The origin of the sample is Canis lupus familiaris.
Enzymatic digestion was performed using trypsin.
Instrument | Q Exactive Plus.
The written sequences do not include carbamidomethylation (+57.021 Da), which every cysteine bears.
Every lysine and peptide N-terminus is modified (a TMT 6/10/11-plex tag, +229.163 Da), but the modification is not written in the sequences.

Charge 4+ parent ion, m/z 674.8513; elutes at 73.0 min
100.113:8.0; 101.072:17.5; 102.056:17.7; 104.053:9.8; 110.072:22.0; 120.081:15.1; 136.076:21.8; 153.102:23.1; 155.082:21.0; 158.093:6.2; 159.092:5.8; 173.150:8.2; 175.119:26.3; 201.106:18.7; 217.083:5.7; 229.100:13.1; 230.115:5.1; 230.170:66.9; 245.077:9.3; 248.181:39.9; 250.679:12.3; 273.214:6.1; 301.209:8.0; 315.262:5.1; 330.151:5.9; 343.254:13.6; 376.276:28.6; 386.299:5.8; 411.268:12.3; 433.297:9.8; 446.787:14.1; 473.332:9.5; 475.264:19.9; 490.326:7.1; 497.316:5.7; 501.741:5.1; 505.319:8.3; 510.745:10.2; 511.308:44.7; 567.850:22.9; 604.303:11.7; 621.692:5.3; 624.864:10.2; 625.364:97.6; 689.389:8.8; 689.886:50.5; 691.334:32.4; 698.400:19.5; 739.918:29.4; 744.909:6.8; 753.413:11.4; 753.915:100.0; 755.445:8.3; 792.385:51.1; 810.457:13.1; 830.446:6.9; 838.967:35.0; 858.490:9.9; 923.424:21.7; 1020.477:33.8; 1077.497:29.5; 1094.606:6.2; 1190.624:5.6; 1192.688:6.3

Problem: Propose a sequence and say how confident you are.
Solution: AYKAELDEQLGPMTSETQAR (90%)

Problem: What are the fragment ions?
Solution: 101.072 is imm Q | 102.056 is imm E | 104.053 is imm M | 136.076 is imm Y | 155.082 is internal GP | 158.093 is y1-NH3 | 175.119 is y1 | 201.106 is internal PM-CO | 217.083 is internal SE | 229.100 is internal PM | 230.115 is internal TQ | 230.170 is whole tag | 245.077 is internal DE | 273.214 is a1 | 301.209 is b1 | 330.151 is internal PMT | 411.268 is b3++ | 446.787 is b4++ | 475.264 is y4 | 501.741 is y9-H2O++ | 510.745 is y9++ | 511.308 is b5++ | 567.850 is b6++ | 604.303 is y5 | 625.364 is b7++ | 689.886 is b8++ | 691.334 is y6 | 744.909 is b9-H2O++ | 753.915 is b9++ | 792.385 is y7 | 810.457 is b10++ | 838.967 is b11++ | 923.424 is y8 | 1020.477 is y9 | 1077.497 is y10

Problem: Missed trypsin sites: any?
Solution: 1, after K3.

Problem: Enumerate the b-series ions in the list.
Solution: b1, b3, b4, b5, b6, b7, b8, b9, b10 and b11.